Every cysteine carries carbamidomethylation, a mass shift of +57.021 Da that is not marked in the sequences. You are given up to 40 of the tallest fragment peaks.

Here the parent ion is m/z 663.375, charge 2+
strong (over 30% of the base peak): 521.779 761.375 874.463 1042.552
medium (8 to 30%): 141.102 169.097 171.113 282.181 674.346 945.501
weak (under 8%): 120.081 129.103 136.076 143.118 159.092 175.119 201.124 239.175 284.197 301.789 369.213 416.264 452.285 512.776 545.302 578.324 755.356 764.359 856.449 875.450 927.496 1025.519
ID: GLIPALSEEQLR
Confidence: almost certain
Lower-ranked matches: none
Modifications: none | Calculated mass: 1324.7351 Da | Intensity explained: 95% | Backbone bonds with an ion: 9 of 11 | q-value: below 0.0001 | Protein: TauD/TfdA-like domain-containing protein (SMACR_02737, A0A8S9A6P8) | Location: 300-311 | Organism: Sordaria macrospora
Marked peaks: 141.102: PA-CO internal; 143.118: a2; 169.097: PA internal; 171.113: b2; 175.119: y1; 201.124: LS internal; 282.181: IPA internal; 284.197: b3; 369.213: PALS internal; 416.264: y3; 452.285: b5; 512.776: y9-H2O^2; 521.779: y9^2; 545.302: y4; 578.324: y10^2; 674.346: y5; 761.375: y6; 856.449: y7-H2O; 874.463: y7; 927.496: y8-H2O; 945.501: y8; 1025.519: y9-NH3; 1042.552: y9

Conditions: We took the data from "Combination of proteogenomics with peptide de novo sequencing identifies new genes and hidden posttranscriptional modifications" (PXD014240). This one is from Sordaria macrospora. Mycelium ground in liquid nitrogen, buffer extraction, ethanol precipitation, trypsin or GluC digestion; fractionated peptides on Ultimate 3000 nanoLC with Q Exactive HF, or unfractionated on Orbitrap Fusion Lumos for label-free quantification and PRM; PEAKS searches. Experimental condition: strain: R19027 (wild type); genotype: wild type; genome: PRJNA391581; material: mycelium; time: 7 days; medium: BMM liquid medium; method: trypsin digestion, pH 8. The protease here was trypsin.